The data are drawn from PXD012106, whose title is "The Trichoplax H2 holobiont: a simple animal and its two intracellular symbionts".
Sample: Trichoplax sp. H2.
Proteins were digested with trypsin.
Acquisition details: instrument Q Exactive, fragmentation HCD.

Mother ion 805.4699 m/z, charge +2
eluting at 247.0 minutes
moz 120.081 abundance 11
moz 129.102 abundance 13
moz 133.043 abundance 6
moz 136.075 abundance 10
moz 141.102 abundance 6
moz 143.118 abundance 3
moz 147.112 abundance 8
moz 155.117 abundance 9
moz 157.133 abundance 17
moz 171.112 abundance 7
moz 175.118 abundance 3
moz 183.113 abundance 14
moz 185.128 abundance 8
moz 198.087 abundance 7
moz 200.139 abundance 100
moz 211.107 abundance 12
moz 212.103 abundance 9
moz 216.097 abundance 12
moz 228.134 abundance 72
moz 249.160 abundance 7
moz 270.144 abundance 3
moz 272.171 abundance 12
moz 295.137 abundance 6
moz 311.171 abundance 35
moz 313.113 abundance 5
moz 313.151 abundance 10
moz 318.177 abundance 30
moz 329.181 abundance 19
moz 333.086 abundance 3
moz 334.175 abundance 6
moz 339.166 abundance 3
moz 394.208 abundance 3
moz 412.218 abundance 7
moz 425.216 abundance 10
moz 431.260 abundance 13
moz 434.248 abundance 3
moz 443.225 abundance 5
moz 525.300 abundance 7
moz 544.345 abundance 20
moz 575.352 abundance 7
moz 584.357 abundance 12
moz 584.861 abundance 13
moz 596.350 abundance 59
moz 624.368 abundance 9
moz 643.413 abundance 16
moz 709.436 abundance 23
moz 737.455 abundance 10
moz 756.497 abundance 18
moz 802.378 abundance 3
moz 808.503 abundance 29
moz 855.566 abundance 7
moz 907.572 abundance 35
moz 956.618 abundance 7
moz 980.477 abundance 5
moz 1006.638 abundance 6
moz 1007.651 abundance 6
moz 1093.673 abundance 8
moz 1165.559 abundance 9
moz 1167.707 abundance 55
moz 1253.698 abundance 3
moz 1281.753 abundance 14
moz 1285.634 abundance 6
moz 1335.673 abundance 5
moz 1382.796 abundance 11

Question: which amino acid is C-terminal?
K (lysine).

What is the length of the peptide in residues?
Residues: 15.

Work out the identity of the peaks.
y1 +K = 147.112; y3 +GN = 318.177; y4 +I = 431.260; y5 +L = 544.345; y6 +V = 643.413; y7 +I = 756.497; y8 +V = 855.566; y9 +T = 956.618; y11 +PN = 1167.707; y11^2+ = 584.357; y12 +N = 1281.753; y13 +T = 1382.796; b2 +NL = 228.134; b3 +T = 329.181; b4 +N = 443.225; y1-H2O = 129.102; y11-H2O^2+ = 575.352; b2-NH3 = 211.107; b3-H2O = 311.171; b4-H2O = 425.216; a2 = 200.139; internal IG-CO = 143.118; internal IG = 171.112; internal TN-H2O = 198.087; internal NP = 212.103; internal TN = 216.097; internal TNP-H2O = 295.137; internal TNP = 313.151; internal PNTV = 412.218; internal PNTVI = 525.300; internal PNTVIV = 624.368; y11^2+ M+1 = 584.861

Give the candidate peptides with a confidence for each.
NLTNPNTVIVLIGNK
Posterior probability: 99%

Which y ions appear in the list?
y1, y3, y4, y5, y6, y7, y8, y9, y11, y12 and y13.

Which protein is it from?
Ras-related protein Rab-14 (TRIADDRAFT_49865, B3RN97, Trichoplax adhaerens), residues 112 to 126.